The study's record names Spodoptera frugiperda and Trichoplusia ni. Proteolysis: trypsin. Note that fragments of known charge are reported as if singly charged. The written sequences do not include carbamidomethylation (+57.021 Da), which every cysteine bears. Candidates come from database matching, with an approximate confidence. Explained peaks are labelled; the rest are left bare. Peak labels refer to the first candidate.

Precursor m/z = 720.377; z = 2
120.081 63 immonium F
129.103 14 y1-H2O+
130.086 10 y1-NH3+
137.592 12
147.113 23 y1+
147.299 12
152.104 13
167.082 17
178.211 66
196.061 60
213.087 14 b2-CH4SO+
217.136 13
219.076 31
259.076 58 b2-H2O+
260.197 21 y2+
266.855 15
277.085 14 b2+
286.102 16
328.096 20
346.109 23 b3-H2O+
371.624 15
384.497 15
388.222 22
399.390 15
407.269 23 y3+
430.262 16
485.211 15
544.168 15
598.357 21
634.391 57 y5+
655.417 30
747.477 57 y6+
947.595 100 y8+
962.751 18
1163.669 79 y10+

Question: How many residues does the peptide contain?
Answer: A total of 12 residues.

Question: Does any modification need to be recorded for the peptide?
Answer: Yes, the peptide bears oxidation on M2.

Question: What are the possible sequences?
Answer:
* EM[Oxidation]SESLINLFIK (0.99)

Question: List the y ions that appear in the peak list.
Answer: y1, y2, y3, y5, y6, y8 and y10.

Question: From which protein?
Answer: Esterase AGAP003155 (LOC113493412, A0A7E5VFW8, Trichoplusia ni), residues 190 to 201.

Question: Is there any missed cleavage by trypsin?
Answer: Count: 0.

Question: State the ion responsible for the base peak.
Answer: Ion y8+ is the peak at m/z 947.595: the last 8 residues (SLINLFIK), charge 1+.